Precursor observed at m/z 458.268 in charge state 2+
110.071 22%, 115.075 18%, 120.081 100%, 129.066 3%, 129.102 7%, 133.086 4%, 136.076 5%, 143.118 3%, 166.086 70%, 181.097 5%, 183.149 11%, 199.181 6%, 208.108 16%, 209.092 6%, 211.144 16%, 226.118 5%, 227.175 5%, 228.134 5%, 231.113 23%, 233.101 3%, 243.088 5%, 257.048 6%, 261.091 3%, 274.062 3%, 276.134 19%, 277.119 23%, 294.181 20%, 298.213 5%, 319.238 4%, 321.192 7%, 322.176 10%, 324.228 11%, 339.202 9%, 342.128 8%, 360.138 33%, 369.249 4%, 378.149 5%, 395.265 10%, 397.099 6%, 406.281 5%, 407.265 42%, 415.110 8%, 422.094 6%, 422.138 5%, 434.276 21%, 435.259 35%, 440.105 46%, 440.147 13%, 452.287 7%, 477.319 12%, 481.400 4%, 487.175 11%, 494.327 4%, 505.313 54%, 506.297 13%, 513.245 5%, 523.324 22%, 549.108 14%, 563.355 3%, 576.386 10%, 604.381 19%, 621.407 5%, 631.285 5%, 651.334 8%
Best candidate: QPLLAVQF - 98%
Elemental formula: C44H70N10O11
Monoisotopic mass: 914.5226 Da
Share of listed intensity explained: 56%
Bonds covered: 5 of 7
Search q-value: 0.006
Interpreted peaks: 120.081 = immonium F, 166.086 = y1, 183.149 = internal PL-CO, 199.181 = internal LL-CO, 208.108 = b2-H2O, 209.092 = b2-NH3, 211.144 = internal PL, 226.118 = b2, 227.175 = internal LL, 228.134 = internal VQ, 276.134 = y2-H2O, 277.119 = y2-NH3, 298.213 = internal LLA, 321.192 = b3-H2O, 322.176 = b3-NH3, 324.228 = internal PLL, 339.202 = b3, 395.265 = internal PLLA, 434.276 = b4-H2O, 435.259 = b4-NH3, 452.287 = b4, 505.313 = b5-H2O, 506.297 = b5-NH3, 523.324 = b5, 604.381 = b6-H2O

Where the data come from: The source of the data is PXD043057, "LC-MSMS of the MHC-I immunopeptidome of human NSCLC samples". Sample: Homo sapiens. The sample: material: lung tumor tissue; clinical group: non-small cell lung carcinoma; extract: MHC class I immunoprecipitation (W6/32), eluted peptides. Sample preparation did not include digestion with a protease. The measurements were made on orbitrap.